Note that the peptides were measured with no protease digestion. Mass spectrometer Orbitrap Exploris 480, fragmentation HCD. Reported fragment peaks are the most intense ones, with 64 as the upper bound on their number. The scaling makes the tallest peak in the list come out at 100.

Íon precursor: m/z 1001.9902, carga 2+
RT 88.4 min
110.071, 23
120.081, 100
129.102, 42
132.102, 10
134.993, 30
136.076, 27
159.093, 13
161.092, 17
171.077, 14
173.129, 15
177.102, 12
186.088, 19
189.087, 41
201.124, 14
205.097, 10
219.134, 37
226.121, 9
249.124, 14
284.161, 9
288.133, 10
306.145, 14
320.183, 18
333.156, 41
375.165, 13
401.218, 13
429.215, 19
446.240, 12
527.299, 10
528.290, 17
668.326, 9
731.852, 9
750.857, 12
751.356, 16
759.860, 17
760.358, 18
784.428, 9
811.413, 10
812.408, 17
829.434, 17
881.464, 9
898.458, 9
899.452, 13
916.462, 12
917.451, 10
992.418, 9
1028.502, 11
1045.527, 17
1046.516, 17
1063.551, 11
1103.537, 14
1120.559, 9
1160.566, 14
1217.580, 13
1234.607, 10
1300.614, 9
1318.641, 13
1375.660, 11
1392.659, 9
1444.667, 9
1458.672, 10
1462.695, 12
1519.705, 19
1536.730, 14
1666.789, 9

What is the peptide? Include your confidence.
1. QGFLVFHSFGGGTGSGFTSL - 99%

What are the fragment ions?
120.08 Imm-F | 333.16 b3 | 189.09 int. TS | 219.13 y2 | 110.07 Imm-H | 1519.71 b16-NH3 | 429.22 b4-NH3 | 186.09 b2 | 320.18 y3 | 760.36 b16-NH3²⁺ | 812.41 b7-NH3 | 1046.52 b9-NH3 | 829.43 b7 | 1045.53 b9-H2O | 759.86 b16-H2O²⁺ | 161.09 int. TS-CO | 528.29 b5-NH3 | 751.36 y8-H2O | 1103.54 b10-NH3 | 201.12 y2-H2O | 1160.57 b11-NH3 | 171.08 int. TS-H2O | 249.12 int. FT | 1536.73 b16 | 306.15 int. GFT | 1217.58 b12-NH3 | 1318.64 b13-NH3 | 899.45 b8-NH3 | 1462.70 b15-NH3 | 916.46 b8 | 446.24 b4 | 177.10 int. GF-CO | 1375.66 b14-NH3 | 1063.55 b9 | 205.10 int. GF | 1458.67 y15 | 132.10 y1 | 288.13 int. GFT-H2O | 811.41 b7-H2O | 1234.61 b12 | 527.30 b5-H2O | 898.46 b8-H2O | 668.33 y7 | 1120.56 b10 | 1666.79 b17-NH3 | 1392.66 b14 | 731.85 b15-NH3²⁺